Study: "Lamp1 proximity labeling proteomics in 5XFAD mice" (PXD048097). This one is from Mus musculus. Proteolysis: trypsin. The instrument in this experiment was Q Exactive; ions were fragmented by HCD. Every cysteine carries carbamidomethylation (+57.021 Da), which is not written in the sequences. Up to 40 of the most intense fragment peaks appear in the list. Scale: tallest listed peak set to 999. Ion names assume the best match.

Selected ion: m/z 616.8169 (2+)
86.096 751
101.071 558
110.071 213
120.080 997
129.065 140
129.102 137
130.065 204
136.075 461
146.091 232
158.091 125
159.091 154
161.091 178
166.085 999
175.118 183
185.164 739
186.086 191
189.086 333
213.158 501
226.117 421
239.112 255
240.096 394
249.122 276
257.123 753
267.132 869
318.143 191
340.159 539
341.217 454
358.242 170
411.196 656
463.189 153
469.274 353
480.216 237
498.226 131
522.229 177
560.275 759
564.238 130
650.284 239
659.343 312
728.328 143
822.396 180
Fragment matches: {"y1 +F": 166.085, "y2 +T": 267.132, "b2 +LV": 213.158, "b3 +Q": 341.217, "b4 +Q": 469.274, "y2-H2O": 249.122, "a2": 185.164, "internal NA-CO": 158.091, "internal ST-CO": 161.091, "internal NA": 186.086, "internal ST": 189.086, "internal QP": 226.117, "internal QQ": 257.123, "internal PQN": 340.159, "internal PQNA": 411.196, "internal PQNAS": 498.226, "Imm-L/I": 86.096, "Imm-Q": 101.071, "Imm-F": 120.080}
Hits:
#1 LVQQPQNASTF (0.99)
Modified residues: none
Molecular formula: C54H85N15O18
Calculated monoisotopic mass: 1231.6197 Da
Share of listed intensity explained: 66%
Bond coverage: 5 of 10
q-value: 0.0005
Organism: Mus musculus